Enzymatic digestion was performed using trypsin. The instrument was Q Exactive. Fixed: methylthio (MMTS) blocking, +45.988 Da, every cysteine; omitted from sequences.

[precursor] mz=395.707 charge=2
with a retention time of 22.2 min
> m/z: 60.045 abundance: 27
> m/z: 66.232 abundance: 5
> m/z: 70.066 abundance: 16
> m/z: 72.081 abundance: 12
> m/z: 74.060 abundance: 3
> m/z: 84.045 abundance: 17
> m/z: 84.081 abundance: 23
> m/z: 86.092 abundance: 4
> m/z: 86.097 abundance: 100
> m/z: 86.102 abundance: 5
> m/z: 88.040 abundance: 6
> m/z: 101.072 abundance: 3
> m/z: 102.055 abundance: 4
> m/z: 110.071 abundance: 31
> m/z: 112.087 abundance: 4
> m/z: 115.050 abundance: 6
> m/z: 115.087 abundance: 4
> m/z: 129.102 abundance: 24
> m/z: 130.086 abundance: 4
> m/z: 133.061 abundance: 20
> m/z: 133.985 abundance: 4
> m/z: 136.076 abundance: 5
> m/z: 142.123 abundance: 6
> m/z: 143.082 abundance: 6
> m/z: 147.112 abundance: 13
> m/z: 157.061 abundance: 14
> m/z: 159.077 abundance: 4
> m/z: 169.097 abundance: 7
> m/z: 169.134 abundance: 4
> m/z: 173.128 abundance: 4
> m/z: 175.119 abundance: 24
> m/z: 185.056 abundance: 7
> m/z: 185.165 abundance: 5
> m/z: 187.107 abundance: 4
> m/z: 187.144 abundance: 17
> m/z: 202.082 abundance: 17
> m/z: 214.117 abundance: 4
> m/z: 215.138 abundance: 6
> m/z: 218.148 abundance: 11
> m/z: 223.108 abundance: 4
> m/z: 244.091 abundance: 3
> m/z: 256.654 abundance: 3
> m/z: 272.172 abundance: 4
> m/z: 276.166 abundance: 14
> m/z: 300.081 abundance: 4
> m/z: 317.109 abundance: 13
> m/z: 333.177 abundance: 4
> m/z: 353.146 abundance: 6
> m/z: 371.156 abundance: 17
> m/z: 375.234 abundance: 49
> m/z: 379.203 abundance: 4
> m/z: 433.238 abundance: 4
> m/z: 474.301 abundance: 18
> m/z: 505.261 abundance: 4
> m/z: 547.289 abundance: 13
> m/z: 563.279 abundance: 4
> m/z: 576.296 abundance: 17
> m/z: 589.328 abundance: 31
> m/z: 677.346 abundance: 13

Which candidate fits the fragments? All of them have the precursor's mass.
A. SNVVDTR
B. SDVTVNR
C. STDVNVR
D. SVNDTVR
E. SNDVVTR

E, namely SNDVVTR. Number of matched b and y ions: 4 for A, 1 for B, 1 for C, 3 for D and 7 for E.

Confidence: secure, 99%
Ion assignments: 175.119 is y1, 276.166 is y2, 375.234 is y3, 474.301 is y4, 589.328 is y5, 202.082 is b2, 317.109 is b3, 185.056 is b2-NH3, 300.081 is b3-NH3, 60.045 is a1, 72.081 is imm V, 74.060 is imm T, 88.040 is imm D, 112.087 is imm R-NH3